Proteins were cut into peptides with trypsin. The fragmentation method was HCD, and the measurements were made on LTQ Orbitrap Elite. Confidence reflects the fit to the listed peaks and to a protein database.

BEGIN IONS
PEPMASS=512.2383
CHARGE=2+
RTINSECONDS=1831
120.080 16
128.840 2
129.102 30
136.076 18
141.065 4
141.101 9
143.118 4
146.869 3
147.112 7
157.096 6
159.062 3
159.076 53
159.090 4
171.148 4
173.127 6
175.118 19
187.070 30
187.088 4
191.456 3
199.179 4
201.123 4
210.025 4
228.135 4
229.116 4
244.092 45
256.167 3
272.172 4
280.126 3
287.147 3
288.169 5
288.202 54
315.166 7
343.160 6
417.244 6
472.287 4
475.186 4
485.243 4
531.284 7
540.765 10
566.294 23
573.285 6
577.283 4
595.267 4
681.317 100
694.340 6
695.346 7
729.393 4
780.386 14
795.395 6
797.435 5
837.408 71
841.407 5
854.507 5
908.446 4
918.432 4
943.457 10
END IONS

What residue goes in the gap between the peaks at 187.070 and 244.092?
Here the gap is 57.022, a match for glycine (G) with its residue mass of 57.021.

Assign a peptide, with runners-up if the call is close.
DAGVDYDLR
Confidence: firm, 99%

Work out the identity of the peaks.
175.12 [y1]; 288.20 [y2]; 566.29 [y4]; 681.32 [y5]; 780.39 [y6]; 837.41 [y7]; 908.45 [y8]; 187.07 [b2]; 244.09 [b3]; 343.16 [b4]; 159.08 [a2]; 315.17 [a4]; 129.10 [int GV-28]; 157.10 [int GV]; 201.12 [int DL-28]; 228.14 [int AGV]; 229.12 [int DL]; 136.08 [Imm-Y]

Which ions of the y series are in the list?
y1, y2, y4, y5, y6, y7 and y8.

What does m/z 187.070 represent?
The signal at m/z 187.070 is annotated b2: the first 2 residues (DA), charge 1+.

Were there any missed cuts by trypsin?
Zero missed sites.

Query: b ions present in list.
b2, b3 and b4.